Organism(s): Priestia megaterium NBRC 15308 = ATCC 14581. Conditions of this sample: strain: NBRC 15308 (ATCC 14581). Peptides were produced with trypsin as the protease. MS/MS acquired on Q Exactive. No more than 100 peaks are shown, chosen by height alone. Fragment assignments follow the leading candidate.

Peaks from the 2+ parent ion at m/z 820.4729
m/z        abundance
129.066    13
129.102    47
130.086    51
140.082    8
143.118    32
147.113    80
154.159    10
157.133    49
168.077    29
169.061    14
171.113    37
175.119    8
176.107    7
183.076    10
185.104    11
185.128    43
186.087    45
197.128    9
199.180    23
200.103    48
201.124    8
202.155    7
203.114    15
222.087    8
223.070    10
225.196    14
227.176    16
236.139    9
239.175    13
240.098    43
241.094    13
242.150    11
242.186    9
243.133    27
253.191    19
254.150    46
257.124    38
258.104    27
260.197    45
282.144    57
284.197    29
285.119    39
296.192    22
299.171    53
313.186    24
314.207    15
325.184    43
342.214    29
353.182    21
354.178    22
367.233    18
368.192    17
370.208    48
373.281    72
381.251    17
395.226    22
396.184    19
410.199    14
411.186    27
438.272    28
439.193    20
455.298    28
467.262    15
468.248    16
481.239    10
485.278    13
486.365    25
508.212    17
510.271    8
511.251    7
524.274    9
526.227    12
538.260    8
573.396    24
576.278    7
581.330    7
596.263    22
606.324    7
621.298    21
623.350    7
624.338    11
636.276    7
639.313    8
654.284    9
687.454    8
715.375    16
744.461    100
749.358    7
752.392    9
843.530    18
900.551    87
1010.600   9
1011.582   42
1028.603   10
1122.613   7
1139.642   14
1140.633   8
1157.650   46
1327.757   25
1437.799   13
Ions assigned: 129.102 = y1-H2O; 130.086 = y1-NH3; 147.113 = y1; 157.133 = a2; 185.128 = b2; 242.186 = y2-H2O; 257.124 = int. AQG; 260.197 = y2; 299.171 = int. QGI; 313.186 = b3; 314.207 = int. SIL; 342.214 = a4; 353.182 = b4-NH3; 370.208 = b4; 373.281 = y3; 486.365 = y4; 573.396 = y5; 744.461 = y7; 843.530 = y8; 900.551 = y9; 1010.600 = y10-H2O; 1011.582 = y10-NH3; 1028.603 = y10; 1139.642 = y11-H2O; 1157.650 = y11; 1327.757 = y13; 1437.799 = y14-H2O
Interpretation: LAQGIEQGVGNSILIK
Confidence in the match: very high, 99%
Next best: n/a
PTMs: none | Theoretical neutral mass: 1638.9305 Da | Precursor mass error: +0.5 ppm | Intensity explained: 45% | Cleavages seen: 13 of 15 | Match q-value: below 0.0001 | Protein match: Enolase (eno, A0A0B6AWN1) | Protein positions: 325-340 | Order not fixed by the main ion series: L1-A2, G10-N11